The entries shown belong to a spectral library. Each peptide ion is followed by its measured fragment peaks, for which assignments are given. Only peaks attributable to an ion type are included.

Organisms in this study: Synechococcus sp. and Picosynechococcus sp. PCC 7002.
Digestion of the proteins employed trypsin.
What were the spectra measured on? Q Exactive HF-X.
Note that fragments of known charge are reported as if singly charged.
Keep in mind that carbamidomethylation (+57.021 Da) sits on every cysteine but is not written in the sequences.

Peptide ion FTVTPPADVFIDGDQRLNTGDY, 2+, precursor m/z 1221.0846
[201.123, 415] = int TV
[221.127, 277] = a_2
[231.112, 424] = b_2-H2O
[249.122, 402] = b_2
[266.149, 132] = int PPA
[284.125, 113] = int PAD
[284.160, 137] = int TVT-H2O
[302.171, 156] = int TVT
[330.180, 593] = b_3-H2O
[348.191, 89] = b_3
[381.175, 607] = int PPAD
[421.243, 101] = a_4
[431.228, 239] = b_4-H2O
[449.238, 284] = b_4
[480.246, 191] = int PPADV
[528.277, 101] = b_5-H2O
[627.310, 126] = int PPADVF
[948.439, 187] = y_17^2
[966.462, 762] = y_8
[1138.506, 974] = y_10
[1253.528, 545] = y_11
[1366.619, 272] = y_12
[1513.683, 614] = y_13
[1612.748, 402] = y_14
[1727.769, 126] = y_15
[1798.814, 106] = y_16
[1895.875, 432] = y_17
[1974.906, 157] = y_18-H2O
[1992.934, 999] = y_18
Est. probability: 0.99

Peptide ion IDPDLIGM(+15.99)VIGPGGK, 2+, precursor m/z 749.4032
[201.123, 248] = a_2
[213.086, 999] = int DP
[229.116, 175] = b_2
[326.170, 875] = b_3
[328.113, 196] = int DPD
[358.207, 272] = y_4
[415.227, 737] = y_5
[439.253, 168] = int PDLI
[441.195, 141] = b_4
[528.312, 205] = y_6
[767.434, 402] = y_9-CH4SO
[831.436, 714] = y_9
[944.525, 224] = y_10
[1269.686, 162] = y_13
Est. probability: 0.99

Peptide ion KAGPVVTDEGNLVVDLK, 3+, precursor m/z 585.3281
[200.139, 151] = b_2
[201.123, 179] = int VT
[213.159, 263] = int LV
[217.082, 275] = int TD
[245.077, 208] = int DE
[260.196, 999] = y_2
[285.157, 155] = int GNL
[325.189, 261] = int AGPV
[375.223, 397] = y_3
[453.283, 425] = b_5
[474.291, 976] = y_4
[552.347, 455] = b_6
[573.358, 746] = y_5
[768.423, 297] = b_8
[1068.531, 326] = b_11
Est. probability: 0.99

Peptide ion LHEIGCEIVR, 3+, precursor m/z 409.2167
[251.149, 999] = b_2
[274.187, 871] = y_2
[352.196, 271] = a_3
[362.181, 374] = b_3-H2O
[380.194, 837] = b_3
[387.271, 903] = y_3
[465.278, 194] = a_4
[493.273, 266] = b_4
[498.302, 457] = y_4-H2O
[516.315, 590] = y_4
Est. probability: 0.99